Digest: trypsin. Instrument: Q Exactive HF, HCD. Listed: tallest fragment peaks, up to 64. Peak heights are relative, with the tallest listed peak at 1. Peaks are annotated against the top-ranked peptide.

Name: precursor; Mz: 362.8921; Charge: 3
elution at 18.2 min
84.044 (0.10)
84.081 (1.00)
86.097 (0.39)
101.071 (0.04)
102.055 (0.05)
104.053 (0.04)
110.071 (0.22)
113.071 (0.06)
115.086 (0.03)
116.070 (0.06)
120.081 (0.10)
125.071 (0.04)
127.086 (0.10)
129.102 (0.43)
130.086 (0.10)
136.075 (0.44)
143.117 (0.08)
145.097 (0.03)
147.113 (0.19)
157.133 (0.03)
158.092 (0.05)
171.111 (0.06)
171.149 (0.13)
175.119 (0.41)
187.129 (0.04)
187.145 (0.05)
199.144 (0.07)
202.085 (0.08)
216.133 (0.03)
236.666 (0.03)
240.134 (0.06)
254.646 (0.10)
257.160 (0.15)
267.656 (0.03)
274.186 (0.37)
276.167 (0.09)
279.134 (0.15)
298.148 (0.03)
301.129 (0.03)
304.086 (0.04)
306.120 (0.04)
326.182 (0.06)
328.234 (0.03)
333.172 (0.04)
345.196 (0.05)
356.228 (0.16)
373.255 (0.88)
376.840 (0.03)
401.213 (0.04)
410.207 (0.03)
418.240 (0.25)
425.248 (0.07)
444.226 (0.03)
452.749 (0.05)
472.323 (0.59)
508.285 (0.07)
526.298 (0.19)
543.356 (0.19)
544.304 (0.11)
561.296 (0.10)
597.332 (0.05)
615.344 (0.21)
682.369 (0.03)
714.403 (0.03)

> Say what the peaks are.
y(1) +R at 175.12; y(2) +V at 274.19; y(3) +V at 373.26; y(3)(2+) at 187.13; y(4) +V at 472.32; y(4)(2+) at 236.67; y(5) +A at 543.36; b(3) +KGA at 257.16; b(4) +V at 356.23; b(6) +ST at 544.30; b(7) +A at 615.34; y(1)-NH3 at 158.09; b(3)-NH3 at 240.13; b(3)-H2O(2+) at 120.08; b(5)-H2O at 425.25; b(6)-H2O at 526.30; b(7)-H2O at 597.33; a(4) at 328.23; int AV-CO at 143.12; int AV at 171.11; int VV-CO at 171.15; int VV at 199.14; imm(K-NH3) at 84.08

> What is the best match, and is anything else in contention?
KGAVSTAVVVR, probability 0.99

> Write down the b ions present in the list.
b3, b4, b6 and b7.

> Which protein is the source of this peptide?
Large ribosomal subunit protein uL14 (rplN, A0A1H4NAE6, Maribacter dokdonensis), residues 54 to 64 (shared; other genes: 1).